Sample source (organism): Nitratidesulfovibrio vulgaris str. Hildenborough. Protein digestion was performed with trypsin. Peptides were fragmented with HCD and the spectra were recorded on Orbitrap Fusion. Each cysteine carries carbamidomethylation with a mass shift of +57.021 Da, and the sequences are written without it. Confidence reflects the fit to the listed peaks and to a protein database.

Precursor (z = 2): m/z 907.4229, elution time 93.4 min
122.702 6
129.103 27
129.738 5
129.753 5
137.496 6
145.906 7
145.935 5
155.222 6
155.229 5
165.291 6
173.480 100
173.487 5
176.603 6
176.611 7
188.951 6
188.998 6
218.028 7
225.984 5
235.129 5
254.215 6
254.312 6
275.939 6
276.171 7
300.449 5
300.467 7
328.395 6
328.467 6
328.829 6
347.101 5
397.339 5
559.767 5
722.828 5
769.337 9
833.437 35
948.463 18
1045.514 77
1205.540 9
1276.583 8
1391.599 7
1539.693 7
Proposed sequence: FKFDACPN(+0.98)GCVASIAR
Chance of being right: 0.85
Calculated mass: 1812.8287 Da | Intensity explained: 37% | Bond coverage: 7 of 15 | Protein match: Sulfite reductase, dissimilatory-type subunit alpha (dsvA, P45574) | Neutral mass: 1812.831 Da | Order taken from the database: F1-K2, G9-R16
Assignments:
mz,ion
833.437,y8
948.463,y9
1045.514,y10
1205.540,y11
1276.583,y12
1391.599,y13
276.171,b2
769.337,b6
347.101,DAC internal